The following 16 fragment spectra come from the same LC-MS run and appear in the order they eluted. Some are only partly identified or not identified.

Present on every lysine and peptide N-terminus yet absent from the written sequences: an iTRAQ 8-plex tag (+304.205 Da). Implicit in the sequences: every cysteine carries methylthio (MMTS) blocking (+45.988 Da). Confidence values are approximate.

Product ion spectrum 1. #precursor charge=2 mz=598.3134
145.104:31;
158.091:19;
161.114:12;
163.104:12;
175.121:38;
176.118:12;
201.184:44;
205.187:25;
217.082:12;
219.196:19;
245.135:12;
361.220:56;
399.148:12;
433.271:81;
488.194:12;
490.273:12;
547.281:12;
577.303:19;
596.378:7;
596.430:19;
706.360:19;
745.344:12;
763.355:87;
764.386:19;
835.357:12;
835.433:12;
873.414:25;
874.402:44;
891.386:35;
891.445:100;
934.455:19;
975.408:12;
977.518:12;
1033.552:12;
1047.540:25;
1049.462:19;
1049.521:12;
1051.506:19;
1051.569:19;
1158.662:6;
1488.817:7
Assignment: QGESEVSR, probability 0.95
Calculated monoisotopic mass: 1194.6147 Da | Backbone bonds with an ion: 5 of 7 | Organism: Homo sapiens
Identified fragments: 763.355 y7, 433.271 b1, 361.220 y3, 175.121 y1, 577.303 y5, 158.091 y1-NH3, 706.360 b4, 745.344 y7-H2O

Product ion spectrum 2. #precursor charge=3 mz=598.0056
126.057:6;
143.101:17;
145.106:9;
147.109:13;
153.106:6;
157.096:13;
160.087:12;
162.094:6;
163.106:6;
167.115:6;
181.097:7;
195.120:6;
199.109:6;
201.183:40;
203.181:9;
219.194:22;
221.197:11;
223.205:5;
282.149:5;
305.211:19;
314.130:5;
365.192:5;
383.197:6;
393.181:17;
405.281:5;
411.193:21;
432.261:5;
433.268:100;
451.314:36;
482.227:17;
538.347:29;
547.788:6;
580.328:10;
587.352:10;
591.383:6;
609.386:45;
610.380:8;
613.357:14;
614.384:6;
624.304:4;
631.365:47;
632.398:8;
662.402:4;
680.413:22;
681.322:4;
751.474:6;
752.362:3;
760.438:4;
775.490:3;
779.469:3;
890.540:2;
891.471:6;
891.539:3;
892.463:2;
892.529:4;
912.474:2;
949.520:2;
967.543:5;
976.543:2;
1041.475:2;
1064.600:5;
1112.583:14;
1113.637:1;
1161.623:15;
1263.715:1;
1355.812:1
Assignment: QPTPPSEAAASK, probability 0.99
Calculated monoisotopic mass: 1790.9988 Da | Backbone bonds with an ion: 9 of 11 | Organism: Homo sapiens
Identified fragments: 433.268 b1, 631.365 b3, 609.386 y3, 451.314 y1, 538.347 y2, 680.413 y4, 305.211 tag ion, 1161.623 y9, 613.357 b3-H2O, 1112.583 b8, 591.383 y3-H2O, 751.474 y5, 314.130 internal-PSE, 405.281 a1, 967.543 y7, 1064.600 y8, 662.402 y4-H2O, 949.520 y7-H2O

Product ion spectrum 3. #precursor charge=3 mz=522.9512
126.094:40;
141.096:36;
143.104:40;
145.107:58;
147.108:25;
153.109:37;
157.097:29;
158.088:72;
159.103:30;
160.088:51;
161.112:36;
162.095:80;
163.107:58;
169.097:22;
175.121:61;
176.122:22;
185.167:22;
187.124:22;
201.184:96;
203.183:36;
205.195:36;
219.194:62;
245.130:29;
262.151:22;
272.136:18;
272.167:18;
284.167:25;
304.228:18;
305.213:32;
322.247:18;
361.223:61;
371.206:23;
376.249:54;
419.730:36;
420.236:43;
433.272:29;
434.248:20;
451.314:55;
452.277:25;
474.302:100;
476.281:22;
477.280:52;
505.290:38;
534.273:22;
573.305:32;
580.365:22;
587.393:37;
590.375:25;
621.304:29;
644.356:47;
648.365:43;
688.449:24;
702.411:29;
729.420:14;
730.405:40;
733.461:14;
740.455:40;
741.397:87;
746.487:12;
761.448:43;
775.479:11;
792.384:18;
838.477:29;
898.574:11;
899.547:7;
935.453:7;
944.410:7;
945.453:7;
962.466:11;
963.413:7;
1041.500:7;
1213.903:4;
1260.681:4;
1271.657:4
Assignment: DGGSGNSTIIVSR, probability 0.99
Calculated monoisotopic mass: 1565.8316 Da | Backbone bonds with an ion: 9 of 12 | Organism: Homo sapiens
Identified fragments: 474.302 y4, 175.121 y1, 361.223 y3, 420.236 b1, 587.393 y5, 305.213 tag ion, 621.304 b4, 534.273 b3, 262.151 y2, 792.384 b6, 775.479 y7, 962.466 b8-H2O, 963.413 b8-NH3

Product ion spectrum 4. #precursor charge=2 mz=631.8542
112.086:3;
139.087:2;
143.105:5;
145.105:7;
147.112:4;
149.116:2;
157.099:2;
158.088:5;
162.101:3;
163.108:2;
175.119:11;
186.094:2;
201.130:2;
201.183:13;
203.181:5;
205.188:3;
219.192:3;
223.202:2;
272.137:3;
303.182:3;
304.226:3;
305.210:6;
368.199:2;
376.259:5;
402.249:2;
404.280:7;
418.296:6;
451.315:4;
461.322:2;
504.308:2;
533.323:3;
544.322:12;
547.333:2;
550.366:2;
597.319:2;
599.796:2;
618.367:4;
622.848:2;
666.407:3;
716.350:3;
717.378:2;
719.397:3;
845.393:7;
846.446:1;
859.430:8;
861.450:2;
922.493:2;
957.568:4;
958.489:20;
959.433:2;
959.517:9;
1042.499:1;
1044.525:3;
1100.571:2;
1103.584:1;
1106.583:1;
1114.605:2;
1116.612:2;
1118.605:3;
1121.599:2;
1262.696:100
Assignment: LEGDAALNR, probability 0.90
Calculated monoisotopic mass: 1261.6933 Da | Backbone bonds with an ion: 5 of 8 | Organism: Homo sapiens
Identified fragments: 1262.696 prec, 544.322 y5, 175.119 y1, 305.210 tag ion, 418.296 b1, 719.397 b4, 112.086 imm. R-NH3, 272.137 y2-NH3, 547.333 b2, 622.848 prec-H2O 2+, 861.450 b6, 402.249 y3

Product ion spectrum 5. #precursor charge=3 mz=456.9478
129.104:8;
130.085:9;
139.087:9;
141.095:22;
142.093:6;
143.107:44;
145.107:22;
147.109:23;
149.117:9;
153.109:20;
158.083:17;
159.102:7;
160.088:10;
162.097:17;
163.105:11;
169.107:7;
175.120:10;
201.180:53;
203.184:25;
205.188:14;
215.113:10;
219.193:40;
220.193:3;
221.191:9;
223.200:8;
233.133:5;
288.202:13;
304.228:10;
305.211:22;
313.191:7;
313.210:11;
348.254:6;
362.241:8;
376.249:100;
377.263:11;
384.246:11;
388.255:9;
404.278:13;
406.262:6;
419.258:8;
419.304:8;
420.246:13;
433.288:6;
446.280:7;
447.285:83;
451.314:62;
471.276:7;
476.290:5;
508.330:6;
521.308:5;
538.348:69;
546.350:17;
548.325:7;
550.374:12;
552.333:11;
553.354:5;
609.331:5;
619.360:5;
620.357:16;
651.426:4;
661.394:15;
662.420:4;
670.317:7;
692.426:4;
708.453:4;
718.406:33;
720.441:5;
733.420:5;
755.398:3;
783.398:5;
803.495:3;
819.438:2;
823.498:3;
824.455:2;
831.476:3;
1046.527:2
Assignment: AAVDGLSK, probability 0.99
Calculated monoisotopic mass: 1367.8234 Da | Backbone bonds with an ion: 7 of 7 | Organism: Homo sapiens
Identified fragments: 376.249 b1, 447.285 b2, 538.348 y2, 451.314 y1, 718.406 b5, 305.211 tag ion, 546.350 b3, 661.394 b4, 348.254 a1, 651.426 y3, 708.453 y4, 803.495 a6, 823.498 y5, 831.476 b6

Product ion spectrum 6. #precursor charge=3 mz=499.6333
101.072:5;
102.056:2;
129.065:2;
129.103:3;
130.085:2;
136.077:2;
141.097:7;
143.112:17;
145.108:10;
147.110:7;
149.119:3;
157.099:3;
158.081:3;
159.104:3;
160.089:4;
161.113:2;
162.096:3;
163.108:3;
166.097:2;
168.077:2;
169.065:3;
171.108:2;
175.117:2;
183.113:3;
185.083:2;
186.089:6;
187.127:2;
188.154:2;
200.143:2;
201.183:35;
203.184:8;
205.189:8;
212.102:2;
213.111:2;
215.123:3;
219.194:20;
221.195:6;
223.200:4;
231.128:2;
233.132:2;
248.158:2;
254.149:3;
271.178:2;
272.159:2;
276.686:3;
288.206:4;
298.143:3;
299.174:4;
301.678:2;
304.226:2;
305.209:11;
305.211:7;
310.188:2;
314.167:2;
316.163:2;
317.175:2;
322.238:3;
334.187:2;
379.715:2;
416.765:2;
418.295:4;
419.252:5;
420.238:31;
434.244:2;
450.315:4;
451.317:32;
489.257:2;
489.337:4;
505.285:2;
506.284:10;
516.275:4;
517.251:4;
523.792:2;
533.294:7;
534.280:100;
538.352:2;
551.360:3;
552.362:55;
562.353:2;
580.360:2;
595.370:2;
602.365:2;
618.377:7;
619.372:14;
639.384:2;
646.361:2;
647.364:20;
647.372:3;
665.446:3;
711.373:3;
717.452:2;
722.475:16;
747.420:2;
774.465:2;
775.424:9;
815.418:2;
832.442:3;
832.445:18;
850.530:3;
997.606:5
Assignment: IAEVGAGGSK, probability 0.90
Calculated monoisotopic mass: 1495.8820 Da | Backbone bonds with an ion: 8 of 9 | Organism: Homo sapiens
Identified fragments: 451.317 y1, 305.211 tag ion, 618.377 b3, 418.295 b1, 489.337 b2, 774.465 b5, 595.370 y3, 717.452 b4, 102.056 imm. E, 538.352 y2
Probable second peptide in the scan: DNIQGITK, 3+, precursor 499.63. Ions: 534.280 b2, 552.362 y2, 647.364 b3, 665.446 y3, 722.475 y4, 775.424 b4, 832.445 b5, 850.530 y5

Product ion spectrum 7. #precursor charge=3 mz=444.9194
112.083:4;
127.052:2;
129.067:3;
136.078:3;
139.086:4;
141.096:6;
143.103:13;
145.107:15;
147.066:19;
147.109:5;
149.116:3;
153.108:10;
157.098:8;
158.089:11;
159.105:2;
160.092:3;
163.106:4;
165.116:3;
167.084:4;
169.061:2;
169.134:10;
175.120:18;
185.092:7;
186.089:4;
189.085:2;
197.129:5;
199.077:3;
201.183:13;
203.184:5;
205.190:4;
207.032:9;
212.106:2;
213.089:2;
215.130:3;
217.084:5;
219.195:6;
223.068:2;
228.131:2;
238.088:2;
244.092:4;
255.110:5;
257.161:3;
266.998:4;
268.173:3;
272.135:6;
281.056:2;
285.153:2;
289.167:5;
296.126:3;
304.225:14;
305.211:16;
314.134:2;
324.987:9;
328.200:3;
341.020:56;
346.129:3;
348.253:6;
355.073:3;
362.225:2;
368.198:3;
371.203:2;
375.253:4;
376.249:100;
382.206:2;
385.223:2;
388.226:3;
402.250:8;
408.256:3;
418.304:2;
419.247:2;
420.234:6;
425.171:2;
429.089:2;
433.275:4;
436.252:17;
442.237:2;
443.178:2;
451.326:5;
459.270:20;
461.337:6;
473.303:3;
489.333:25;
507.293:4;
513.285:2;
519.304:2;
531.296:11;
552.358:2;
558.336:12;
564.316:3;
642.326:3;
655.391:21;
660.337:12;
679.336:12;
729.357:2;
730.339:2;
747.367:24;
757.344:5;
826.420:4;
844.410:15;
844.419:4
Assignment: ALPSEELNR, probability 0.99
Calculated monoisotopic mass: 1331.7352 Da | Backbone bonds with an ion: 8 of 8 | Organism: Homo sapiens
Identified fragments: 376.249 b1, 489.333 b2, 747.367 y6, 175.120 y1, 660.337 y5, 158.089 y1-NH3, 531.296 y4, 402.250 y3, 348.253 a1, 461.337 a2, 272.135 y2-NH3, 289.167 y2, 844.419 y7, 826.420 y7-H2O, 642.326 y5-H2O, 296.126 internal-PSE-H2O, 513.285 y4-H2O, 730.339 y6-NH3, 385.223 y3-NH3, 443.178 internal-PSEE, 729.357 y6-H2O, 314.134 internal-PSE

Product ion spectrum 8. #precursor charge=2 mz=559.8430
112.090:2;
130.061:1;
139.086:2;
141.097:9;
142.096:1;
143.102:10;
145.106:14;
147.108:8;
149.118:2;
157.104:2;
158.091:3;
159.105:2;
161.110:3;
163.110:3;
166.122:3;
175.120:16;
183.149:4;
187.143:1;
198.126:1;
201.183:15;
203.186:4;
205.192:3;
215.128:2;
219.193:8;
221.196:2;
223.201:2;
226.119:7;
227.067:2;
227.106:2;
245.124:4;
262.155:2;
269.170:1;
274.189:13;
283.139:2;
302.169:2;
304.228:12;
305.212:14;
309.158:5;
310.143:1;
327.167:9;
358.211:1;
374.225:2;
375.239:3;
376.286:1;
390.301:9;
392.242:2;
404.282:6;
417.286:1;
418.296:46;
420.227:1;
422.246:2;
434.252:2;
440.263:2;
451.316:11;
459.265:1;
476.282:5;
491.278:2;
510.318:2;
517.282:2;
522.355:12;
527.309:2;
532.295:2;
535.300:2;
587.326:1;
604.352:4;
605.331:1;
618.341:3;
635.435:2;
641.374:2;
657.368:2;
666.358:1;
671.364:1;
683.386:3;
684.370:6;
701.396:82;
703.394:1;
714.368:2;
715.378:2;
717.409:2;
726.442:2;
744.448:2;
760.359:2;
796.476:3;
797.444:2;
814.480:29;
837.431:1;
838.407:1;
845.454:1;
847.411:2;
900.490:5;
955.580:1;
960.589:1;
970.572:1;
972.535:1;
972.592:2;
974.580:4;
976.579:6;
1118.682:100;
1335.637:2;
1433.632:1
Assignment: LPQTLSR, probability 0.99
Calculated monoisotopic mass: 1117.6762 Da | Backbone bonds with an ion: 6 of 6 | Organism: Homo sapiens
Identified fragments: 1118.682 prec, 701.396 y6, 418.296 b1, 175.120 y1, 305.212 tag ion, 390.301 a1, 327.167 internal-PQT, 684.370 y6-NH3, 476.282 y4, 309.158 internal-PQT-H2O, 245.124 y2-NH3, 604.352 y5, 158.091 y1-NH3, 683.386 y6-H2O, 375.239 y3, 744.448 b4, 262.155 y2, 726.442 b4-H2O, 302.169 internal-TLS, 358.211 y3-NH3, 587.326 y5-NH3, 459.265 y4-NH3

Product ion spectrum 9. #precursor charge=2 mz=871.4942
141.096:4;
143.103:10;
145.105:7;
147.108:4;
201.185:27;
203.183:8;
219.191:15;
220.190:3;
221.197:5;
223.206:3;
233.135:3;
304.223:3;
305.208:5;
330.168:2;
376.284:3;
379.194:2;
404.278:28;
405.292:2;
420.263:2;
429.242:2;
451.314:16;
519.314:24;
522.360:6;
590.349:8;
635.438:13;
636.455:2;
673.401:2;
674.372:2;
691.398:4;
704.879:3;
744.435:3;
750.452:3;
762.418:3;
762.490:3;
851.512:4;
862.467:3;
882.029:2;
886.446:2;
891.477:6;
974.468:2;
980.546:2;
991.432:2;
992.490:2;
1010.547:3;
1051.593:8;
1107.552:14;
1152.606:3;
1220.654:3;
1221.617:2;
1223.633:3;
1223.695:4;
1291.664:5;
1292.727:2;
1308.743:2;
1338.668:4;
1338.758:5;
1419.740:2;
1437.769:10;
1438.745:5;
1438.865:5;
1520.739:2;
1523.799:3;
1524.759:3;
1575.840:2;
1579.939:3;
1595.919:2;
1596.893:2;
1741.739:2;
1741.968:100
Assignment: VDATAETDLAK, probability 0.99
Calculated monoisotopic mass: 1740.9719 Da | Backbone bonds with an ion: 10 of 10 | Organism: Homo sapiens
Identified fragments: 1741.968 prec, 404.278 b1, 519.314 b2, 451.314 y1, 1107.552 b8, 635.438 y3, 590.349 b3, 1051.593 y7, 522.360 y2, 891.477 b6, 1291.664 b10, 691.398 b4, 1223.695 y9, 851.512 y5, 1220.654 b9, 376.284 a1, 750.452 y4, 762.418 b5, 330.168 internal-TDL, 980.546 y6

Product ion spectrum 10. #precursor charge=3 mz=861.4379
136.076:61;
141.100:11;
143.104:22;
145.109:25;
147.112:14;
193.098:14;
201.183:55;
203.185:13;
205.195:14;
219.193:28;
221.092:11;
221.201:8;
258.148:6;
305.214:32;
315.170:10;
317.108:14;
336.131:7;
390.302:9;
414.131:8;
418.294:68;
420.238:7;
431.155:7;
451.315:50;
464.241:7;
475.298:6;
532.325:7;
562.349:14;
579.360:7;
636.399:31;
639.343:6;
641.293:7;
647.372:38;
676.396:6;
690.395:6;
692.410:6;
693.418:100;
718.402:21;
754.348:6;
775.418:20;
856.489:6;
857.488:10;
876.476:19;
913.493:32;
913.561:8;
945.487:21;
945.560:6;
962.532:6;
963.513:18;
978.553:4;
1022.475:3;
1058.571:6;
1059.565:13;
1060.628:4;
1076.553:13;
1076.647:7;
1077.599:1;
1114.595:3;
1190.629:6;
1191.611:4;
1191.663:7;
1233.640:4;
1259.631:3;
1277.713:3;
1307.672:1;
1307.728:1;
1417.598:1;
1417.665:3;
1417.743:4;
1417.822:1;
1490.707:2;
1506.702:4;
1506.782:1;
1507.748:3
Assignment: IGGDAGTSLNSNDYGYGGQK, probability 0.99
Calculated monoisotopic mass: 2581.2870 Da | Backbone bonds with an ion: 15 of 19 | Organism: Homo sapiens
Identified fragments: 693.418 y4, 418.294 b1, 136.076 imm. Y, 451.315 y1, 647.372 b4, 913.493 y6, 305.214 tag ion, 636.399 y3, 945.487 b8-H2O, 718.402 b5, 775.418 b6, 876.476 b7, 963.513 b8, 193.098 internal-YG-CO, 562.349 y2-NH3, 317.108 internal-SND, 1076.553 y7, 221.092 internal-YG, 390.302 a1, 431.155 internal-NSND, 420.238 y5-NH3 2+, 856.489 y5, 1058.571 b9-H2O, 676.396 y4-NH3, 1190.629 b10, 1191.611 y8, 1506.702 y11, 1259.631 b11-H2O

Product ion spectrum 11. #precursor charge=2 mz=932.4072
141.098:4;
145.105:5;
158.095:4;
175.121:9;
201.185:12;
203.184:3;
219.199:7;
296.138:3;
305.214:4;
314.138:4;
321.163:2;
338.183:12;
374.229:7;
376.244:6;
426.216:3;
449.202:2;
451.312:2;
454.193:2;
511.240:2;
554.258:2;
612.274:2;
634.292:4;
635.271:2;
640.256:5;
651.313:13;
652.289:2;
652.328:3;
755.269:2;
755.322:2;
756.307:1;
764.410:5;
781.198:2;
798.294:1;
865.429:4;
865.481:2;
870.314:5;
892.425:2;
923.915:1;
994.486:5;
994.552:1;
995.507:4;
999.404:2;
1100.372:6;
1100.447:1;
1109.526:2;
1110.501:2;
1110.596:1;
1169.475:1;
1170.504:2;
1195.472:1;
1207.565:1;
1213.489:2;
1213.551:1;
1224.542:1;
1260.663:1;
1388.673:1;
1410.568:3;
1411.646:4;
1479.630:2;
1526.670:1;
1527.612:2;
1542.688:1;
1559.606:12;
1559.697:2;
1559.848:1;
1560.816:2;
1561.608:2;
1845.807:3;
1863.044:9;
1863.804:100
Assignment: CGEDDETIPSEYR, probability 0.99
Calculated monoisotopic mass: 1862.7969 Da | Backbone bonds with an ion: 9 of 12 | Organism: Homo sapiens
Identified fragments: 1863.804 prec, 651.313 y5, 338.183 y2, 175.121 y1, 994.486 y8, 870.314 b5, 634.292 y5-NH3, 865.429 y7, 305.214 tag ion, 158.095 y1-NH3, 314.138 internal-PSE, 426.216 a1, 1213.489 b8, 511.240 b2, 554.258 y4, 612.274 a3, 1109.526 y9, 1195.472 b8-H2O, 1224.542 y10

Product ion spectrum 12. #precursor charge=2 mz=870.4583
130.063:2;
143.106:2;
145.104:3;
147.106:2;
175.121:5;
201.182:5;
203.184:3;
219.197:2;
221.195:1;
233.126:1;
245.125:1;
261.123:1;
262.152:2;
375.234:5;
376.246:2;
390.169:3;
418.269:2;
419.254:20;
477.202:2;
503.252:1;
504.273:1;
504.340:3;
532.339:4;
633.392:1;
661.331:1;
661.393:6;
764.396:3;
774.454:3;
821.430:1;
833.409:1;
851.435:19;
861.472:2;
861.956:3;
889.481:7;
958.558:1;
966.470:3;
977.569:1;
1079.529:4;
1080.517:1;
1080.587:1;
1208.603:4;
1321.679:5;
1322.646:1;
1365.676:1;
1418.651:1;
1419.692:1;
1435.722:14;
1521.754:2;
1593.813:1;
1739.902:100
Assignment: NIEIDSPYEISR, probability 0.99
Calculated monoisotopic mass: 1738.9044 Da | Backbone bonds with an ion: 10 of 11 | Organism: Homo sapiens
Identified fragments: 1739.902 prec, 419.254 b1, 851.435 y7, 889.481 b5, 661.393 b3, 1321.679 y11, 375.234 y3, 175.121 y1, 1208.603 y10, 1079.529 y9, 532.339 b2, 861.956 prec-NH3 2+, 966.470 y8, 504.340 a2, 764.396 y6, 774.454 b4, 262.152 y2, 661.331 y11 2+, 833.409 y7-H2O, 1365.676 b9, 503.252 internal-PYEI, 504.273 y4, 245.125 y2-NH3, 633.392 a3

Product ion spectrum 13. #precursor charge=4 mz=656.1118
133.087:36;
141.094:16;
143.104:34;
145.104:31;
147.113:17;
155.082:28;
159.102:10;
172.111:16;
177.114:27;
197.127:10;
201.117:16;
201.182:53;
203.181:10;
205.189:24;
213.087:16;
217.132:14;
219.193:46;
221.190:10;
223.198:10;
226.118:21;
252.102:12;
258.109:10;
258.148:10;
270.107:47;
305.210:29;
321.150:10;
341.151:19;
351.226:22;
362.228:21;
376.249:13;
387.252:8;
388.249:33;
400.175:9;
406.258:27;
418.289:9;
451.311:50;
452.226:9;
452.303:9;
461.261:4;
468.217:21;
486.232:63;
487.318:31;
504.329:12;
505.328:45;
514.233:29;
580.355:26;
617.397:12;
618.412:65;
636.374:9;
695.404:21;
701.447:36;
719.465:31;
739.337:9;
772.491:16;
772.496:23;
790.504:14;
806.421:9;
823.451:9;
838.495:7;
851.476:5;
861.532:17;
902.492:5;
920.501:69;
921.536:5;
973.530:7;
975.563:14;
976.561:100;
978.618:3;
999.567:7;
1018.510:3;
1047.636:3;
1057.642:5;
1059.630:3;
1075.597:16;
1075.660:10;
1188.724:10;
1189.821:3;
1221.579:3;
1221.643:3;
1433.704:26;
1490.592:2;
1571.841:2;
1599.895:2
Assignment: TVLTAADVLPDGPFPQDEK, probability 0.99
Calculated monoisotopic mass: 2620.4210 Da | Backbone bonds with an ion: 13 of 18 | Organism: Homo sapiens
Identified fragments: 976.561 b7, 920.501 y5, 618.412 b3, 451.311 y1, 270.107 internal-PDG, 505.328 b2, 701.447 b4-H2O, 487.318 b2-H2O, 719.465 b4, 514.233 internal-PDGPF, 406.258 b1, 580.355 y2, 1433.704 y10, 861.532 b6, 772.491 b5-H2O, 790.504 b5, 258.109 internal-AAD, 1188.724 b9, 806.421 y4-NH3, 823.451 y4, 902.492 y5-H2O, 1221.643 y8

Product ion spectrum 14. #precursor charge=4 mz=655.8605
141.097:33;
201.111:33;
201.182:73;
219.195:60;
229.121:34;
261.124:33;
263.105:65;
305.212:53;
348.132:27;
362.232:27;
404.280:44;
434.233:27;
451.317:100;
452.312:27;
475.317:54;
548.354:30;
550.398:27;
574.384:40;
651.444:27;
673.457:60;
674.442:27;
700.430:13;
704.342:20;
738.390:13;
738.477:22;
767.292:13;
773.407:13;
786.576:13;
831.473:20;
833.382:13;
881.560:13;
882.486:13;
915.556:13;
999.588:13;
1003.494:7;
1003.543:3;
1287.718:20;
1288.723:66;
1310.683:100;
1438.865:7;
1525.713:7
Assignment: VAVVLM[Oxidation]DTQGAFDSQSTVK, probability 0.90
Calculated monoisotopic mass: 2619.4039 Da | Backbone bonds with an ion: 5 of 18 | Organism: Homo sapiens
Identified fragments: 451.317 y1, 673.457 b4, 475.317 b2, 305.212 tag ion, 404.280 b1, 574.384 b3, 915.556 b6-H2O

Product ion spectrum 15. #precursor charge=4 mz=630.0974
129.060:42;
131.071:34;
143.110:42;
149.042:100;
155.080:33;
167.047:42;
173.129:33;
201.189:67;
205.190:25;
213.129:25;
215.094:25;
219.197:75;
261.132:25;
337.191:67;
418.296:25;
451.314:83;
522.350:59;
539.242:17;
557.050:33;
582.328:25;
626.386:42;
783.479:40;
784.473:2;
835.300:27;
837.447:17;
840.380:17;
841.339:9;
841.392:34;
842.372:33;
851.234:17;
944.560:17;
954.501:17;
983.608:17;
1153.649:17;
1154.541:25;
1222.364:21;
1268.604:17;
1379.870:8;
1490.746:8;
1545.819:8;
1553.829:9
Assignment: SMM[Oxidation]GGGLAEIPGLSINFAK, probability 0.50 / SM[Oxidation]MGGGLAEIPGLSINFAK, probability 0.40
Too few site-determining ions to place the modification firmly.
Organism: Homo sapiens
Identified fragments under the best match: 451.314 y1, 522.350 y2, 841.392 b6, 1154.541 b9

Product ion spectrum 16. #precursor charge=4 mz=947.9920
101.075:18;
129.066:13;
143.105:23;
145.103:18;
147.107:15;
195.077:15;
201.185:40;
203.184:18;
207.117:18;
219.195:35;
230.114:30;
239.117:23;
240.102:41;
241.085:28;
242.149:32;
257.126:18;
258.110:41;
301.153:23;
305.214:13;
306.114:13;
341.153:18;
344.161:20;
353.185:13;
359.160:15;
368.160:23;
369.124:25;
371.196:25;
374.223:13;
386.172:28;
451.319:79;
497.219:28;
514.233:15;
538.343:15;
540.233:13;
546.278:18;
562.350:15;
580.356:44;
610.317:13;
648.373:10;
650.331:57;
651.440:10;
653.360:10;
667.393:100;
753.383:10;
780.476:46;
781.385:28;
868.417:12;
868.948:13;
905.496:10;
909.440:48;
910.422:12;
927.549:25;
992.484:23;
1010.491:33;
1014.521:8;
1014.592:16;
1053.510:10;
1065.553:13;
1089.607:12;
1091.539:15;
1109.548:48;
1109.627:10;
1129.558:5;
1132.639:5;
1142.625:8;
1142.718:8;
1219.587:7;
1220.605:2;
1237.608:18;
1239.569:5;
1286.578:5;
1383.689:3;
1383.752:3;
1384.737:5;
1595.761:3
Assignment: SEEMQTVQQEQLLQETQALQQSFLSEK, probability 0.99
Calculated monoisotopic mass: 3787.9400 Da | Backbone bonds with an ion: 14 of 26 | Organism: Homo sapiens
Identified fragments: 667.393 y3, 451.319 y1, 650.331 b3, 909.440 b5, 1109.548 b7, 780.476 y4, 580.356 y2, 1010.491 b6, 781.385 b4, 371.196 internal-EQL, 927.549 y5, 992.484 b6-H2O, 301.153 internal-TQA, 1237.608 b8, 1014.592 y6, 562.350 y2-H2O, 359.160 internal-QET, 1091.539 b7-H2O, 353.185 internal-EQL-H2O, 305.214 tag ion, 1142.625 y7, 1219.587 b8-H2O, 1383.752 y9

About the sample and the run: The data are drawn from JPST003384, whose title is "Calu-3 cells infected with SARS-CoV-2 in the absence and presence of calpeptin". The biological material was derived from Homo sapiens. The sample: strain: Calu-3; material: cells. The peptides result from digestion with trypsin. MS used: TripleTOF 5600.